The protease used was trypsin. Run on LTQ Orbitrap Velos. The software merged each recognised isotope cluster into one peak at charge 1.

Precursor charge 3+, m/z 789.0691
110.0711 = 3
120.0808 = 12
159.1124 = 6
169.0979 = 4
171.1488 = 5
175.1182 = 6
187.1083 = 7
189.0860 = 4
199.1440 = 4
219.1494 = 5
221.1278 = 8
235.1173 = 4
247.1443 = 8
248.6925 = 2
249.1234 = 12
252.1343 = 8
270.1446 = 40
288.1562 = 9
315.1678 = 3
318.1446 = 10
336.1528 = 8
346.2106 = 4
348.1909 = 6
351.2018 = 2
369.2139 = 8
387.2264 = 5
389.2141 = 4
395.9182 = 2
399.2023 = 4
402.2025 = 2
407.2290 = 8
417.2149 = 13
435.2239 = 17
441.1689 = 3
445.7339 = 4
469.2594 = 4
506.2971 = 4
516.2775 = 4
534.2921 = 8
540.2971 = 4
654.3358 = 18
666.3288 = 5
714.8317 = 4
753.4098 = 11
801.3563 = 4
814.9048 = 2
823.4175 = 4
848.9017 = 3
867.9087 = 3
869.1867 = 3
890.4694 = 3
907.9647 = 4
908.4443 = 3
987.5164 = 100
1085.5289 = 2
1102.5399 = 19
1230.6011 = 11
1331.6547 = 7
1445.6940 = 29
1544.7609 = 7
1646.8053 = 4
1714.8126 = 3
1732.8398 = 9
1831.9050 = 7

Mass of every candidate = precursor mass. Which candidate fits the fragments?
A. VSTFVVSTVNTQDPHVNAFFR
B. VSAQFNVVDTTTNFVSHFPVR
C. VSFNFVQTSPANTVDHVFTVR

A.

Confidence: high, 99%
Fragment matches: y8 (987.5164) | b3-18 (270.1446) | y12 (1445.6940) | y9 (1102.5399) | y5 (654.3358) | b4 (435.2239) | b4-18 (417.2149) | int(TF) (249.1234) | imm(F) (120.0808) | y6 (753.4098) | y10 (1230.6011) | int(STF-18) (318.1446) | b3 (288.1562) | y15 (1732.8398) | int(TF-28) (221.1278) | int(FV) (247.1443) | b5 (534.2921) | int(STF) (336.1528) | a4 (407.2290) | y16 (1831.9050) | y11 (1331.6547) | b2 (187.1083) | y13 (1544.7609) | int(TFV) (348.1909) | a2 (159.1124) | y1 (175.1182) | int(VV-28) (171.1488) | y11(2+) (666.3288) | int(FV-28) (219.1494) | int(VVST) (387.2264) | y14(2+) (823.4175) | b5-18 (516.2775) | b2-18 (169.0979) | a5 (506.2971) | y12-17(2+) (714.8317) | y7(2+) (445.7339) | int(FVV) (346.2106) | int(PH) (235.1173) | int(VV) (199.1440) | y3 (469.2594) | y4 (540.2971) | int(ST) (189.0860) | y15-18 (1714.8126) | y7 (890.4694) | int(TVN) (315.1678) | imm(H) (110.0711) | y14-17(2+) (814.9048) | y9-17 (1085.5289)